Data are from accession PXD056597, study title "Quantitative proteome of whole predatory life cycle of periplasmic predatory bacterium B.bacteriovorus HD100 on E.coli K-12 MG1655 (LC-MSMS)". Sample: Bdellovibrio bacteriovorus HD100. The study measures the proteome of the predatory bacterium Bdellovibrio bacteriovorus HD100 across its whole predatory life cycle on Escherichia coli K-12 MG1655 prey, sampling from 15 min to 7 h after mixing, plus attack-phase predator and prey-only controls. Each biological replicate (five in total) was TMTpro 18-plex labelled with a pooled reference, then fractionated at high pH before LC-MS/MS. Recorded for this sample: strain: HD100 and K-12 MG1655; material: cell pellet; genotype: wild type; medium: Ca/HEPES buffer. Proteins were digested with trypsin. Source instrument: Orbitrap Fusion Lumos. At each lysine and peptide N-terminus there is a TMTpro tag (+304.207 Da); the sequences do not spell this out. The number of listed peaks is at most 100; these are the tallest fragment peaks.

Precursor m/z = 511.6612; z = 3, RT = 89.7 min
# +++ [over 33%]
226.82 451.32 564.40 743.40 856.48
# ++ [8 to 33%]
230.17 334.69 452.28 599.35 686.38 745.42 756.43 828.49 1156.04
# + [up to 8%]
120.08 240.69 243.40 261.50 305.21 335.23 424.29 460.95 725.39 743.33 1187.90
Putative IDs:
1. FFSGLILK (uncertain, 50%)
2. FFSGLIIK (uncertain, 50%)
Precursor neutral mass: 1531.962 Da
Fragment annotation for the leading candidate: 743.40 (b4), 451.32 (y1), 564.40 (y2), 856.48 (b5), 452.28 (b1), 828.49 (a5), 686.38 (b3), 599.35 (b2), 120.08 (imm F), 725.39 (b4-18), 424.29 (a1), 305.21 (whole tag)